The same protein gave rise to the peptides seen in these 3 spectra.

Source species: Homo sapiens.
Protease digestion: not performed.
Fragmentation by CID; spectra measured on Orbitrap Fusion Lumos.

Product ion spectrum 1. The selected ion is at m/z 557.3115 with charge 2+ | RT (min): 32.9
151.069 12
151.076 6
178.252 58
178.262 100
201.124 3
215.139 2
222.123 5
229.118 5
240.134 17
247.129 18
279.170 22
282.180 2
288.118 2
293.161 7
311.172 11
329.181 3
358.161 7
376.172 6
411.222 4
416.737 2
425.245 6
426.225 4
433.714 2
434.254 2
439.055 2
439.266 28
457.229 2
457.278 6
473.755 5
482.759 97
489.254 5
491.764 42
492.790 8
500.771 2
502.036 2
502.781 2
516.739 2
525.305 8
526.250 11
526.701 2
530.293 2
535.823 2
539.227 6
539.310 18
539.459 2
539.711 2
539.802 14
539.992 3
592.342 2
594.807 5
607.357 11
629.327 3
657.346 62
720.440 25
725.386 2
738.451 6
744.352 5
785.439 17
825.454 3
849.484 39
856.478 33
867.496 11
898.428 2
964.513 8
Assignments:
  247.129 y2 +DL
  376.172 y3 +E
  489.254 y4 +L
  657.346 y6 +PA
  785.439 y7 +K
  856.478 y8 +A
  492.790 y9^2+ +K
  329.181 b3 +EKA
  457.278 b4 +K
  738.451 b7 +PAL
  867.496 b8 +E
  434.254 b8^2+
  491.764 b9^2+ +D
  229.118 y2-18
  358.161 y3-18
  240.134 b2-18
  311.172 b3-18
  439.266 b4-18
  607.357 b6-18
  720.440 b7-18
  849.484 b8-18
  425.245 b8-18^2+
  964.513 b9-18
  482.759 b9-18^2+
  282.180 int(PAL)
  411.222 int(PALE)
  526.250 int(PALED)
ID: EKAKPALEDL, very strong

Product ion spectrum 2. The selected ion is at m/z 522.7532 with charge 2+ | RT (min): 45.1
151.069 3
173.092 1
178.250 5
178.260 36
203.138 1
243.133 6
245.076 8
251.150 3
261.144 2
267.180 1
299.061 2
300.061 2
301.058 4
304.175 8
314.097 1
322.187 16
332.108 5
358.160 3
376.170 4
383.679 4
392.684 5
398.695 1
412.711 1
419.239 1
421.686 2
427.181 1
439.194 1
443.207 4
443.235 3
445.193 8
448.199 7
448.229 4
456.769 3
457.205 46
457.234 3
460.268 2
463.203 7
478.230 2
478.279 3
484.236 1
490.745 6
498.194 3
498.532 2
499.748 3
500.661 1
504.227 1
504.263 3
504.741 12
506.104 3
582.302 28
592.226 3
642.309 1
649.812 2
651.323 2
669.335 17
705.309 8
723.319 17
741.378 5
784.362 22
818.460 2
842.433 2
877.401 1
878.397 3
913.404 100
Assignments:
  261.144 y2 +EL
  376.170 y3 +D
  463.203 y4 +S
  723.319 y6 +PY
  251.150 b2 +HL
  322.187 b3 +A
  419.239 b4 +P
  582.302 b5 +Y
  669.335 b6 +S
  784.362 b7 +D
  392.684 b7^2+
  913.404 b8 +E
  457.205 b8^2+
  243.133 y2-18
  358.160 y3-18
  445.193 y4-18
  705.309 y6-18
  304.175 b3-18
  651.323 b6-18
  383.679 b7-18^2+
  448.199 b8-18^2+
  245.076 int(DE)
  314.097 int(SDE-18)
  332.108 int(SDE)
  592.226 int(PYSDE)
ID: HLAPYSDEL, very strong

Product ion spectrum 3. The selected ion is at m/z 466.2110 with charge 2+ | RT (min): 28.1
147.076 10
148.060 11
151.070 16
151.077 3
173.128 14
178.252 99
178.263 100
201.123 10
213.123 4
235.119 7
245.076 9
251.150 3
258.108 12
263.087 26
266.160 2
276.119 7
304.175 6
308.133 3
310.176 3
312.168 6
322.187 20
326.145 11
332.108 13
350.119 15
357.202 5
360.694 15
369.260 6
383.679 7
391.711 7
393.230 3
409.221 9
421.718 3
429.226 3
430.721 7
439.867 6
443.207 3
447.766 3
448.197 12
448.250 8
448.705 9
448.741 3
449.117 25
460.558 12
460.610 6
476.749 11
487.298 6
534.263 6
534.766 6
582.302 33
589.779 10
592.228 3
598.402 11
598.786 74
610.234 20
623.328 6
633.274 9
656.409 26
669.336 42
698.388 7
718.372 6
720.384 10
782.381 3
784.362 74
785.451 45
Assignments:
  148.060 y1 +E
  263.087 y2 +D
  350.119 y3 +S
  610.234 y5 +PY
  251.150 b2 +HL
  322.187 b3 +A
  582.302 b5 +PY
  669.336 b6 +S
  784.362 b7 +D
  245.076 y2-18
  332.108 y3-18
  592.228 y5-18
  304.175 b3-18
  383.679 b7-18^2+
ID: HLAPYSDE, very strong

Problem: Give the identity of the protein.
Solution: Apolipoprotein A-I (APOA1, P02647).

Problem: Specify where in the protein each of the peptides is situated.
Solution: HLAPYSDE (186-193), HLAPYSDEL (186-194), EKAKPALEDL (229-238).

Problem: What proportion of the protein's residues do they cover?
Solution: 7% coverage, from 19 of 267 residues.